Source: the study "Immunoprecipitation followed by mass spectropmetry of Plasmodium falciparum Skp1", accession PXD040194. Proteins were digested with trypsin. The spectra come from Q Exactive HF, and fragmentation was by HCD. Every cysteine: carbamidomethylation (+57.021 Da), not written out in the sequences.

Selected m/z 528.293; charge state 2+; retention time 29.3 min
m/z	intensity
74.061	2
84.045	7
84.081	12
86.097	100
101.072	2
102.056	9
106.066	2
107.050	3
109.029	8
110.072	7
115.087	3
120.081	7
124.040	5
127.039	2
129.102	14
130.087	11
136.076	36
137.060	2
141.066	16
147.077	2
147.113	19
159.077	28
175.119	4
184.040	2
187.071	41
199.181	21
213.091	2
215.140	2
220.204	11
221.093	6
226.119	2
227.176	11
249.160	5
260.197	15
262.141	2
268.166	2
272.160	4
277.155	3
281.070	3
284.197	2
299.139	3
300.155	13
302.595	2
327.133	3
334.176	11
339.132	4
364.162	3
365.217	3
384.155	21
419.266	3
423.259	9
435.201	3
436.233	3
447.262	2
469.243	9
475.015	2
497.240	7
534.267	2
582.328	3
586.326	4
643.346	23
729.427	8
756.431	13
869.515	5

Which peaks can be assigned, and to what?
147.113 = y1 +K, 260.197 = y2 +I, 423.259 = y3 +Y, 586.326 = y4 +Y, 643.346 = y5 +G, 756.431 = y6 +L, 869.515 = y7 +L, 187.071 = b2 +GE, 300.155 = b3 +L, 129.102 = y1-H2O, 130.087 = y1-NH3, 159.077 = a2, 272.160 = a3, 199.181 = LL-CO internal, 221.093 = GY internal, 227.176 = LL internal, 249.160 = YI-CO internal, 277.155 = YI internal, 284.197 = LLG internal, 299.139 = YY-CO internal, 327.133 = YY internal, 334.176 = LGY internal, 384.155 = GYY internal, 447.262 = LLGY internal, 497.240 = LGYY internal, 84.045 = imm. E-H2O, 84.081 = imm. K-NH3, 86.097 = imm. L/I, 102.056 = imm. E, 136.076 = imm. Y

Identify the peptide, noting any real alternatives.
GELLGYYIK, almost certain

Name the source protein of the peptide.
eIF3h C-terminal domain-containing protein (PF3D7_1419700, Q8ILQ3), residues 72 to 80.